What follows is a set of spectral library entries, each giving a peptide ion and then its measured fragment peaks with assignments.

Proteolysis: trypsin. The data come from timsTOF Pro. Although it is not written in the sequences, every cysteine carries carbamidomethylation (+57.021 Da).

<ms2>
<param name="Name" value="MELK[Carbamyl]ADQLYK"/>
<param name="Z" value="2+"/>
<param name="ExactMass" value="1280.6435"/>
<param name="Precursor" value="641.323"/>
<mzs>233.092 261.092 310.175 311.205 315.122 357.168 374.166 374.178 374.684 380.154 433.740 484.247 502.765 511.284 528.242 545.257 551.323 564.263 589.313 608.806 616.300 619.817 620.832 666.341 689.328 737.382 738.381 768.839 863.731 865.469 891.448 908.485 909.471 978.541 1004.531 1021.543 1021.560 1022.555 1090.588 1133.581</mzs>
<intensities>18 19 44 11 13 16 11 24 12 10 14 10 36 15 14 10 11 11 13 10 16 35 19 43 10 97 100 12 10 36 45 26 13 15 53 11 22 29 10 10</intensities>
<assignment>"a2" "b2" "y2" "" "" "b6-H2O^2" "" "b3" "" "" "" "" "y8-NH3^2" "y8^2" "b4-NH3" "" "y4" "" "" "" "" "" "" "y5" "" "y6" "" "" "" "" "y7-NH3" "y7" "" "" "y8-NH3" "" "y8" "" "" "y9-NH3"</assignment>
</ms2>
How sure: 0.90

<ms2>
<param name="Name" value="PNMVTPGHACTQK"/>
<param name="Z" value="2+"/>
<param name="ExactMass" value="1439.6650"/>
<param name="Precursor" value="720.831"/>
<mzs>212.101 343.139 363.173 400.166 414.213 442.207 445.190 460.692 461.168 464.215 501.232 515.253 525.245 527.235 536.239 543.254 554.702 607.276 624.245 639.271 641.307 648.286 661.787 672.302 677.779 698.829 711.828 712.825 722.862 744.347 771.320 801.359 834.385 835.349 898.410 999.459 1028.494 1098.523 1229.557 1354.564</mzs>
<intensities>11 50 10 8 12 49 9 10 7 15 8 11 10 8 13 26 9 32 11 8 8 8 8 9 8 8 23 31 10 8 9 12 13 10 100 69 14 22 24 9</intensities>
<assignment>"b2" "b3" "int PGHA" "" "a4" "b4" "" "" "" "" "" "" "b5-H2O" "" "y4" "b5" "" "y5" "int PGHACT" "b12-NH3^2" "" "" "" "y12^2" "" "" "p-H2O^2" "" "" "y6" "" "y7" "b8" "" "y8" "y9" "" "y10" "y11" ""</assignment>
</ms2>
How sure: 0.99

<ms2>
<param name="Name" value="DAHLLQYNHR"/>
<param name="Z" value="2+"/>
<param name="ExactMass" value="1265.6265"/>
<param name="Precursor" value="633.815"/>
<mzs>281.142 295.147 306.112 312.174 324.127 325.126 341.218 349.223 383.236 391.199 409.212 413.233 436.214 437.060 437.209 472.743 510.225 540.781 550.292 576.297 576.799 589.277 617.301 625.298 625.811 647.341 657.284 679.352 700.309 717.337 718.319 760.427 800.356 830.394 830.417 830.450 859.491 871.425 926.460 943.498</mzs>
<intensities>6 7 7 10 38 9 6 7 9 7 10 7 8 6 29 10 9 38 8 9 14 43 9 6 16 8 7 7 12 71 6 31 6 7 100 10 24 6 9 56</intensities>
<assignment>"" "y2-NH3" "b3-H2O" "y2" "b3" "" "" "" "" "" "a4" "" "" "" "b4" "" "" "y8^2" "b5" "y9^2" "" "y4" "" "p-NH3^2" "" "" "" "" "y5-NH3" "y5" "" "" "" "" "y6" "" "" "" "" "y7"</assignment>
</ms2>
How sure: 0.99